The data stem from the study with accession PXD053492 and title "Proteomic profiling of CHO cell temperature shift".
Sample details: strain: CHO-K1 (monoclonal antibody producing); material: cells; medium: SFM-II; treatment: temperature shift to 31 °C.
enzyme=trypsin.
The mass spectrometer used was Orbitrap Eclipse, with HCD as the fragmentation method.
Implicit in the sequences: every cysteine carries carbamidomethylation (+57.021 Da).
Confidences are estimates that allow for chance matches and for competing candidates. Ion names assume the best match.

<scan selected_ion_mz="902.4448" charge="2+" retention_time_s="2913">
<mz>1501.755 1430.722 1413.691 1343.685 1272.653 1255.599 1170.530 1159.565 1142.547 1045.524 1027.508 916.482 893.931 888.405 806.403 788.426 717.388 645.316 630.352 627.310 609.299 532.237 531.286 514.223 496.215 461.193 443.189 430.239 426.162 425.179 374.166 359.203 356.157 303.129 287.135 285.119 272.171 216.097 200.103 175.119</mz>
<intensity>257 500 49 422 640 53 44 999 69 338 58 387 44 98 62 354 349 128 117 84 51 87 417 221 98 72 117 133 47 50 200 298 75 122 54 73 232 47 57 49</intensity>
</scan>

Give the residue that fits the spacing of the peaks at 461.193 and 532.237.
With a residue mass of 71.037, alanine (A) matches the gap of 71.044.

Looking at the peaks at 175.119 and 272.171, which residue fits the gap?
Observed 97.052, residue mass 97.053, matched to proline (P).

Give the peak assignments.
175.119 [y_1 +R] | 272.171 [y_2 +P] | 359.203 [y_3 +S] | 430.239 [y_4 +A] | 531.286 [y_5 +T] | 630.352 [y_6 +V] | 717.388 [y_7 +S] | 788.426 [y_8 +A] | 916.482 [y_9 +Q] | 1045.524 [y_10 +E] | 1159.565 [y_11 +N] | 1272.653 [y_12 +L] | 1343.685 [y_13 +A] | 1430.722 [y_14 +S] | 1501.755 [y_15 +A] | 303.129 [b_3 +SSQ] | 374.166 [b_4 +A] | 461.193 [b_5 +S] | 532.237 [b_6 +A] | 645.316 [b_7 +L] | 888.405 [b_9 +NE] | 1027.508 [y_10-18] | 1142.547 [y_11-17] | 1413.691 [y_14-17] | 806.403 [y_16-18^2] | 285.119 [b_3-18] | 356.157 [b_4-18] | 443.189 [b_5-18] | 514.223 [b_6-18] | 627.310 [b_7-18] | 1255.599 [b_13-18] | 893.931 [precursor-17^2] | 200.103 [int QA] | 216.097 [int SQ] | 287.135 [int SQA]

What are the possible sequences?
SSQASALNEQASVTASPR
Confidence in the match: 0.99

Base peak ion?
The annotation at m/z 1159.565 is y_11, which stands for the last 11 residues (NEQASVTASPR), charge 1+.

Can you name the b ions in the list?
b3, b4, b5, b6, b7 and b9.

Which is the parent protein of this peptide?
General vesicular transport factor p115 (Uso1, A0A9J7F096), residues 772 to 789 (shared; other genes: 2).